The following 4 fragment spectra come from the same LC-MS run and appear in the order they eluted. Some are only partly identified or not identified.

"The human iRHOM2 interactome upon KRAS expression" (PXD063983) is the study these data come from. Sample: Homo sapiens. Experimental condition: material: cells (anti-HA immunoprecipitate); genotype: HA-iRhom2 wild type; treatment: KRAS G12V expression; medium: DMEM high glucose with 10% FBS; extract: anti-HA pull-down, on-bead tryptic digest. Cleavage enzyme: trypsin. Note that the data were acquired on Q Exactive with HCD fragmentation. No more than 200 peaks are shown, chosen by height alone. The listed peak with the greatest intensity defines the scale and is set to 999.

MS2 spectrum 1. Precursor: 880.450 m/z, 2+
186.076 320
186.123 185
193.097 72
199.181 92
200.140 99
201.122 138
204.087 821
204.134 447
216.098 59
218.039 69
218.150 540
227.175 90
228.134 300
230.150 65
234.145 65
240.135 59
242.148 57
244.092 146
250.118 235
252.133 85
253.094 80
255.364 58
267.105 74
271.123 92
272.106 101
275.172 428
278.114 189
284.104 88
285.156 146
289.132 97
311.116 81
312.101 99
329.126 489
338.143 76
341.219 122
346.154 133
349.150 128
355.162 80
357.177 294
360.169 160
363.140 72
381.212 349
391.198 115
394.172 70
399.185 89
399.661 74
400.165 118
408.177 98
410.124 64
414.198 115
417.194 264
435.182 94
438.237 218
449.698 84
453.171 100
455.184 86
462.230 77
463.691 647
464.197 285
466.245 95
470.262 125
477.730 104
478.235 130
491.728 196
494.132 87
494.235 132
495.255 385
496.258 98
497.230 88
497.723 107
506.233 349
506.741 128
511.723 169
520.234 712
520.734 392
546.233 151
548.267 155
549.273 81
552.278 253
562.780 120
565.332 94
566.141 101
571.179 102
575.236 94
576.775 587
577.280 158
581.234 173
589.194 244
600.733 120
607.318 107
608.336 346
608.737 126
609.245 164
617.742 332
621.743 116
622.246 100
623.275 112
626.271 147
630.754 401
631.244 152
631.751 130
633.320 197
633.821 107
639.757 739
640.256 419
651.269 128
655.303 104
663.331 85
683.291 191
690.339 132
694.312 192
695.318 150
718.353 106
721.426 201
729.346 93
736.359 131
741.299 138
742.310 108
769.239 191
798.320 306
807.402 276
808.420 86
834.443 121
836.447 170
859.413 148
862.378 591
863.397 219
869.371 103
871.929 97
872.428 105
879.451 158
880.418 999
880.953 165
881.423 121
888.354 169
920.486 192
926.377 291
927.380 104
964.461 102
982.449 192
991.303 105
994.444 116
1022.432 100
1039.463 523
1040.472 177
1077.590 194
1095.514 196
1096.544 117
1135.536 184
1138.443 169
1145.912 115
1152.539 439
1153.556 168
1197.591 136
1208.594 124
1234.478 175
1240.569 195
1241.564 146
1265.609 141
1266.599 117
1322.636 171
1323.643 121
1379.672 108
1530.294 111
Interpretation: C[+57.0215]K[+57.0215]AEHDQLLLNYAK
Probability correct: 70%
Not ruled out: [+57.0215]-C[+57.0215]KAEHDQLLLNYAK (confidence 5%)
The peaks do not settle the modification site.
Marked peaks (best match):
y(2)-H2O+: 200.140
y(2)-NH3+: 201.122
y(2)+: 218.150
b(2)-NH3+: 329.126
AEH internal: 338.143
LLN internal: 341.219
b(2)+: 346.154
NYA internal: 349.150
DQL internal: 357.177
y(3)+: 381.212
LNY internal: 391.198
b(3)-NH3+: 400.165
b(3)+: 417.194
AEHD internal: 453.171
LNYA internal: 462.230
b(7)++: 463.691
DQLL internal: 470.262
HDQL internal: 494.235
y(4)+: 495.255
y(4)+ 13C: 496.258
b(8)-NH3++: 511.723
b(8)++: 520.234
b(8)++ 13C: 520.734
b(4)+: 546.233
b(9)++: 576.775
b(9)++ 13C: 577.280
y(5)+: 608.336
b(10)++: 633.320
b(10)++ 13C: 633.821
b(5)+: 683.291
b(11)++: 690.339
y(6)+: 721.426
b(6)+: 798.320
precursor-NH3++: 871.929
precursor-NH3++ 13C: 872.428
b(7)+: 926.377
b(7)+ 13C: 927.380
b(8)-NH3+: 1022.432
b(8)+: 1039.463
b(8)+ 13C: 1040.472
y(9)+: 1077.590
b(9)+: 1152.539
b(11)+: 1379.672

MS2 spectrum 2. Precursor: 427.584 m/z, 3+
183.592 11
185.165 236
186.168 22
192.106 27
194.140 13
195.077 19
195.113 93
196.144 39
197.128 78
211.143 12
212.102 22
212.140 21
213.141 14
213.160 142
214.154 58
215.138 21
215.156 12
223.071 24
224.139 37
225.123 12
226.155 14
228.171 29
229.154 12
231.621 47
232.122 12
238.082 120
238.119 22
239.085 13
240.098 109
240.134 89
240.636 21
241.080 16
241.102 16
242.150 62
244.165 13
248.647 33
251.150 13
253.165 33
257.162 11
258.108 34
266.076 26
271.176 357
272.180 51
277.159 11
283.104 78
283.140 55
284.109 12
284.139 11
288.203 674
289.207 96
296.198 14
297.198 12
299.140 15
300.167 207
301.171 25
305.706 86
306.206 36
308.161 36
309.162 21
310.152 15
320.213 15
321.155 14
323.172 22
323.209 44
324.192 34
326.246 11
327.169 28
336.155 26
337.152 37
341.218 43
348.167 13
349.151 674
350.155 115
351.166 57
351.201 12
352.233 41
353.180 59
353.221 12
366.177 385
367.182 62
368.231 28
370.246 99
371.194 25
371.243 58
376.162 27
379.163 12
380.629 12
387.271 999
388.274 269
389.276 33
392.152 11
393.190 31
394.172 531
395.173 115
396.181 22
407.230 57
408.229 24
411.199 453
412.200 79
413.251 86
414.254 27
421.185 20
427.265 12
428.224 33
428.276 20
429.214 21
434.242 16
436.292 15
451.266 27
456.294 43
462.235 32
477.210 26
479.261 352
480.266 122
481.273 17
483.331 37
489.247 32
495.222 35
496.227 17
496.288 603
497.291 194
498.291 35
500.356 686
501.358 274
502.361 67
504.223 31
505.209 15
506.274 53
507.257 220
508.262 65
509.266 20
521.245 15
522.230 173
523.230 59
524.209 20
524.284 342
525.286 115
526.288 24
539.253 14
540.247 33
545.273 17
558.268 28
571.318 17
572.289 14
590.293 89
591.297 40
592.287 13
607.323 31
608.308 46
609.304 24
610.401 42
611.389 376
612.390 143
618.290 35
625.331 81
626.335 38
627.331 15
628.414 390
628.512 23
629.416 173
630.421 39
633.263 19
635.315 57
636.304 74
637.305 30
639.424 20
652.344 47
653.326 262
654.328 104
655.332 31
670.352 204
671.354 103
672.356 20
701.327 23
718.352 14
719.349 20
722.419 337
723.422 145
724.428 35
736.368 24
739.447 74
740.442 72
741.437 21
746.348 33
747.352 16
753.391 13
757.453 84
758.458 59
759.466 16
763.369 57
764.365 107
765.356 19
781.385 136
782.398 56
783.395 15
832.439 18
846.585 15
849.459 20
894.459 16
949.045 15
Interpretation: KD[-18.0106]GQIEQLVLR
Probability correct: 70%
Not ruled out: none
Marked peaks:
LV-CO internal: 185.165
LV-CO internal 13C: 186.168
y(3)++: 194.140
LV internal: 213.160
QI-CO internal: 214.154
QI-CO internal 13C: 215.156
EQ-H2O internal: 240.098
QI internal: 242.150
EQ internal: 258.108
y(2)-NH3+: 271.176
y(2)-NH3+ 13C: 272.180
D[-18.0106]GQ internal: 283.104
b(3)+: 283.140
D[-18.0106]GQ internal 13C: 284.109
y(2)+: 288.203
y(2)+ 13C: 289.207
LVL internal: 326.246
b(6)++: 327.169
QLV internal: 341.218
QIE-H2O internal: 353.180
y(3)-NH3+: 370.246
QIE internal: 371.194
y(3)+: 387.271
y(3)+ 13C: 388.274
y(3)+ 13C2: 389.276
b(4)-H2O+: 393.190
b(4)-NH3+: 394.172
b(4)-NH3+ 13C: 395.173
b(4)+: 411.199
b(4)+ 13C: 412.200
y(4)-NH3+: 483.331
a(5)+: 496.288
a(5)+ 13C: 497.291
a(5)+ 13C2: 498.291
y(4)+: 500.356
y(4)+ 13C: 501.358
y(4)+ 13C2: 502.361
b(5)-H2O+: 506.274
b(5)-NH3+: 507.257
b(5)-NH3+ 13C: 508.262
b(5)-NH3+ 13C2: 509.266
b(5)+: 524.284
b(5)+ 13C: 525.286
b(5)+ 13C2: 526.288
y(5)-NH3+: 611.389
y(5)-NH3+ 13C: 612.390
a(6)+: 625.331
a(6)+ 13C: 626.335
y(5)+: 628.414
y(5)+ 13C: 629.416
y(5)+ 13C2: 630.421
b(6)-H2O+: 635.315
b(6)-NH3+: 636.304
b(6)-NH3+ 13C: 637.305
b(6)+: 653.326
b(6)+ 13C: 654.328
b(6)+ 13C2: 655.332
y(6)-H2O+: 739.447
a(7)+: 753.391
y(6)+: 757.453
y(6)+ 13C: 758.458
y(6)+ 13C2: 759.466
b(7)-H2O+: 763.369
b(7)-NH3+: 764.365
b(7)+: 781.385

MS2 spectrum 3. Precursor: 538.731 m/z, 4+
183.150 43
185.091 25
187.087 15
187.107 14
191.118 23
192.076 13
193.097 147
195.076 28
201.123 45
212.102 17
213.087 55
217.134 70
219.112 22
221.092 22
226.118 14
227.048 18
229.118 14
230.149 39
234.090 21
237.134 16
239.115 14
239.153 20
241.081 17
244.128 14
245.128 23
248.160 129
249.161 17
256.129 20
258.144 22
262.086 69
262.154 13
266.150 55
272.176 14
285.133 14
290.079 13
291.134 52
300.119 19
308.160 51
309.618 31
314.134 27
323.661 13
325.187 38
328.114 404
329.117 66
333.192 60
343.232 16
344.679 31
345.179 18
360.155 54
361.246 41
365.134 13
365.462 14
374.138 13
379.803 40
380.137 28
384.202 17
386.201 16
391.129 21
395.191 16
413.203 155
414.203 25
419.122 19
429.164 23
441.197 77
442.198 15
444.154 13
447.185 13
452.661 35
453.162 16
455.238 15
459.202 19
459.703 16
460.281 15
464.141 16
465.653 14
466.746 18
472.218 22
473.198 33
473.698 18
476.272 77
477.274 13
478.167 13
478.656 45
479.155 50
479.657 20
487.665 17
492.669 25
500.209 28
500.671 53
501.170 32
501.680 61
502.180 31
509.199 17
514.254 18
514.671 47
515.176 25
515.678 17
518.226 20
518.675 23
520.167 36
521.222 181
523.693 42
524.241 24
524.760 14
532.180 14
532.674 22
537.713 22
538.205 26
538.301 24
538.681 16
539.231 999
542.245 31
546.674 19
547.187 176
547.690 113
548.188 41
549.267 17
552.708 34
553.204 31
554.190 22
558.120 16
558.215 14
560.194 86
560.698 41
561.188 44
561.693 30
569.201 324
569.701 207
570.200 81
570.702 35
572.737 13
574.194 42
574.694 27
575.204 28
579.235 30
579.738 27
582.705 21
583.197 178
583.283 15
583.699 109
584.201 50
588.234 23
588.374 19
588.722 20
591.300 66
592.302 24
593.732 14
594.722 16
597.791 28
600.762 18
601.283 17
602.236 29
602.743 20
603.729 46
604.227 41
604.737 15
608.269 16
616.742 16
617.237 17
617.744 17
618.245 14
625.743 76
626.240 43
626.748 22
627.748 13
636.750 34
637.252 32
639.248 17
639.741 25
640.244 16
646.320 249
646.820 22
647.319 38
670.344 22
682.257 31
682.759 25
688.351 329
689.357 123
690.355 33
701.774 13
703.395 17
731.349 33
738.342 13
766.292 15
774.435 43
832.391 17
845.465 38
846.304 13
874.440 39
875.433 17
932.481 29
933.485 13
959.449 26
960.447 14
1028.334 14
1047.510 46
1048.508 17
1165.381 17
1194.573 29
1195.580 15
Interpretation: TC[+57.0215]EEPASSGAHIWPDDITK and a calcium ion in place of two protons (+37.947 Da), position not fixed by the fragments
Probability correct: 90%
Not ruled out: none
Marked peaks:
y(2)-H2O+: 230.149
a(2)+: 234.090
y(2)+: 248.160
y(2)+ 13C: 249.161
PAS internal: 256.129
b(2)+: 262.086
PDD internal: 328.114
PDD internal 13C: 329.117
y(3)-H2O+: 343.232
y(6)++: 344.679
y(6)++ 13C: 345.179
y(3)+: 361.246
b(3)+: 391.129
y(16)++++: 441.197
y(4)+: 476.272
y(4)+ 13C: 477.274
PDDIT internal: 542.245
b(4)+: 558.120
b(11)-H2O++: 574.194
b(11)-H2O++ 13C: 574.694
b(11)++: 583.197
b(11)++ 13C: 583.699
b(11)++ 13C2: 584.201
y(5)+: 591.300
y(5)+ 13C: 592.302
b(12)++: 639.741
b(12)++ 13C: 640.244
y(12)++: 670.344
y(6)+: 688.351
y(6)+ 13C: 689.357
y(6)+ 13C2: 690.355
y(7)+: 874.440
b(10)+: 1028.334
b(11)+: 1165.381

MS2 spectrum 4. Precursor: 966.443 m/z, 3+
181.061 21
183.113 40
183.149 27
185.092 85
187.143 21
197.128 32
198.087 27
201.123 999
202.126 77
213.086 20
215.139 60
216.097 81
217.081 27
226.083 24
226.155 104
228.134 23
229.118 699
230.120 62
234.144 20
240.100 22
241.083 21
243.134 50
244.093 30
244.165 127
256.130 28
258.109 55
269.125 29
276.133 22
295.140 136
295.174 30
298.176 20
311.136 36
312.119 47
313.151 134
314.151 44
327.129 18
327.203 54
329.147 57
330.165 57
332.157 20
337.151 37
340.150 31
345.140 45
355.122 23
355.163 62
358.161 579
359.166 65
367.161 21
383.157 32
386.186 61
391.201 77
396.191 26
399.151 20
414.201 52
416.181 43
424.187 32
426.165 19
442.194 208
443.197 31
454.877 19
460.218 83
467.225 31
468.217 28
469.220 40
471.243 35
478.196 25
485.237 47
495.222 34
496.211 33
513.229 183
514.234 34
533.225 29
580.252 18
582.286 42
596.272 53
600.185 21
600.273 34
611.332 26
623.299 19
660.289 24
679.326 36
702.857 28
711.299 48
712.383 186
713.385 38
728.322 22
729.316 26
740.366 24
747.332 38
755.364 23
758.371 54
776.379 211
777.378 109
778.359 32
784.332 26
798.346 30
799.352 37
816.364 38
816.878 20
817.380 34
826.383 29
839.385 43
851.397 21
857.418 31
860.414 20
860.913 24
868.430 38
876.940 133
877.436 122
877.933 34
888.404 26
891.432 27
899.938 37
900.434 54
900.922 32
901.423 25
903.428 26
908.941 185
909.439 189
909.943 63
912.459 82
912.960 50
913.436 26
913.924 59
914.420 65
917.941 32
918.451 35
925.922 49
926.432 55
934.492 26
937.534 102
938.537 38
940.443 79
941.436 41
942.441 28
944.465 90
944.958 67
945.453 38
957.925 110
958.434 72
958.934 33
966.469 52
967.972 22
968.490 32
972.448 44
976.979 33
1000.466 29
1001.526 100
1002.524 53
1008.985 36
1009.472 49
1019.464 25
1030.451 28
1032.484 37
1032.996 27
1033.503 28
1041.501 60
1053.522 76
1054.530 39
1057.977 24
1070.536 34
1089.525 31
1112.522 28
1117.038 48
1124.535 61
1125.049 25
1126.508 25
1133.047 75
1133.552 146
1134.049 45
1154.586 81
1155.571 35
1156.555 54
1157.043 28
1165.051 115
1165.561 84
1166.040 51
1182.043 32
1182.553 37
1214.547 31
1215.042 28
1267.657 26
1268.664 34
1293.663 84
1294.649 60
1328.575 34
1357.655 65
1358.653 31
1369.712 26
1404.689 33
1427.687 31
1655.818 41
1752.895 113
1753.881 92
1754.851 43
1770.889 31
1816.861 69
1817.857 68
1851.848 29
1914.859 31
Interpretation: DLELPSQEAPSFQGTES[+79.9663]PKPC[+57.0215]KM[+15.9949]PK
Probability correct: 90%
Not ruled out: DLELPSQEAPSFQGT[+79.9663]ESPKPC[+57.0215]KM[+15.9949]PK (confidence 5%)
The peaks do not settle the modification site.
Marked peaks (best match):
PS internal: 185.092
SQ-H2O internal: 198.087
a(2)+: 201.123
a(2)+ 13C: 202.126
LE-CO internal: 215.139
SQ internal: 216.097
y(2)-H2O+: 226.155
b(2)+: 229.118
b(2)+ 13C: 230.120
QE-H2O internal: 240.100
LE internal: 243.134
y(2)+: 244.165
APS internal: 256.130
QE internal: 258.109
FQ internal: 276.133
PSQ-H2O internal: 295.140
LPS internal: 298.176
QEA-H2O internal: 311.136
PSQ internal: 313.151
PSF-H2O internal: 314.151
SQE-H2O internal: 327.129
y(3)-CH4SO+: 327.203
QEA internal: 329.147
a(3)+: 330.165
PSF internal: 332.157
b(3)-H2O+: 340.150
SQE internal: 345.140
b(3)+: 358.161
b(3)+ 13C: 359.166
KPC[+57.0215] internal: 386.186
y(3)+: 391.201
PSQE internal: 442.194
PSQE internal 13C: 443.197
PSFQ internal: 460.218
b(4)+: 471.243
PSQEA internal: 513.229
PSQEA internal 13C: 514.234
PKPC[+57.0215]K internal: 611.332
y(5)+: 679.326
y(6)-CH4SO+: 712.383
y(6)-CH4SO+ 13C: 713.385
y(12)++: 728.322
PKPC[+57.0215]KM[+15.9949] internal: 758.371
y(6)+: 776.379
y(6)+ 13C: 777.378
y(15)-H3PO4++: 860.414
y(15)-H3PO4++ 13C: 860.913
y(16)-H3PO4++: 908.941
y(16)-H3PO4++ 13C: 909.439
y(16)-H3PO4++ 13C2: 909.943
y(16)-CH4SO++: 925.922
y(8)-CH4SO+: 937.534
y(8)-CH4SO+ 13C: 938.537
y(17)-H3PO4++: 944.465
y(16)++: 957.925
y(16)++ 13C: 958.434
y(16)++ 13C2: 958.934
y(8)+: 1001.526
y(8)+ 13C: 1002.524
y(18)-H3PO4++: 1008.985
y(21)-H3PO4++: 1165.051
y(21)-H3PO4++ 13C: 1165.561
y(12)-H3PO4+: 1357.655
y(12)-H3PO4+ 13C: 1358.653
y(16)-H3PO4+: 1816.861
y(16)-H3PO4+ 13C: 1817.857
y(16)+: 1914.859